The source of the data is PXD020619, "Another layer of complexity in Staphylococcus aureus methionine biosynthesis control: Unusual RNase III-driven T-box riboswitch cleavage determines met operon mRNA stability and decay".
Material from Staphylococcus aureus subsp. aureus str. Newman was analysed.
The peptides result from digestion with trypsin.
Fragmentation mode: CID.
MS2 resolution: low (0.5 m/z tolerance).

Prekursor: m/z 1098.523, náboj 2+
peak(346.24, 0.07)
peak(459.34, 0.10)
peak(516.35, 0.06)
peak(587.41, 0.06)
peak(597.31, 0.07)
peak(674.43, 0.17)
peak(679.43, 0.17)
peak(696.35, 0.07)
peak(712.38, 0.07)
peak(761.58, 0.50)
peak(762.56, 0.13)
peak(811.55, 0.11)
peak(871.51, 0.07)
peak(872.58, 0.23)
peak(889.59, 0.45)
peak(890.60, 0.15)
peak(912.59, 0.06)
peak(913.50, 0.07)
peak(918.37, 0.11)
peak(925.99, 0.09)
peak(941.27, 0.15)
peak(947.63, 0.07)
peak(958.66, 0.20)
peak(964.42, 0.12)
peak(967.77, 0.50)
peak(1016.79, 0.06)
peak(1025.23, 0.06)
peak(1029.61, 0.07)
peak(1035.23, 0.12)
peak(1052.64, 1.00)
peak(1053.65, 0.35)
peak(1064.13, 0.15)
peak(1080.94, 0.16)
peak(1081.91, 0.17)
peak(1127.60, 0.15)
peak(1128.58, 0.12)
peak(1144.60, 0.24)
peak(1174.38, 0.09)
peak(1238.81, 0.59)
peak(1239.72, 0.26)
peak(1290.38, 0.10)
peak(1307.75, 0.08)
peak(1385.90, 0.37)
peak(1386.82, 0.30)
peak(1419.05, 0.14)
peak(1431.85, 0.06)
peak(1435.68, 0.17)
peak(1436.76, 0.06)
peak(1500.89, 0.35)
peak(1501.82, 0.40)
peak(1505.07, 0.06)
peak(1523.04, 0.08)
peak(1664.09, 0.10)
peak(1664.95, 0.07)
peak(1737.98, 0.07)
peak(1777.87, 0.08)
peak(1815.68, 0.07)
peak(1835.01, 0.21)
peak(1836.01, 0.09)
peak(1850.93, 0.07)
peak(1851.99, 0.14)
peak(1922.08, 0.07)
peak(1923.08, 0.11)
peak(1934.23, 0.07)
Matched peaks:
  346.24 y3
  459.34 y4
  587.41 y5
  674.43 y6
  761.58 y7
  889.59 y8
  1052.64 y9
  1238.81 y10
  1385.90 y11
  1500.89 y12
  1664.09 y13
  1777.87 y14
  1835.01 y15
  918.37 y15++
  1934.23 y16
  967.77 y16++
  696.35 b6
  811.55 b7
  958.66 b8
  1144.60 b9
  1307.75 b10
  1435.68 b11
  1737.98 b14
  1850.93 b15
  1922.08 b16
  871.51 y8-H2O
  872.58 y8-NH3
  516.35 b5-NH3
  679.43 b6-NH3
  1127.60 b9-NH3
  762.56 y7 iso1
  890.60 y8 iso1
  1053.65 y9 iso1
  1128.58 b9-NH3 iso1
  1239.72 y10 iso1
  1386.82 y11 iso1
  1436.76 b11 iso1
  1501.82 y12 iso1
  1664.95 y13 iso1
  1836.01 y15 iso1
Leading candidate: VYVGNYDFWYQSSQLAQK (confidence 99%)
Calculated mass: 2195.0324 Da | From protein: ABC transporter ATP-binding protein (NWMN_1303, A0A0H3KCP0) | Residues: 232-249 | Taxon: Staphylococcus aureus | Neutral mass: 2195.031 Da | Order not shown by the fragments: V1-Y2, Q17-K18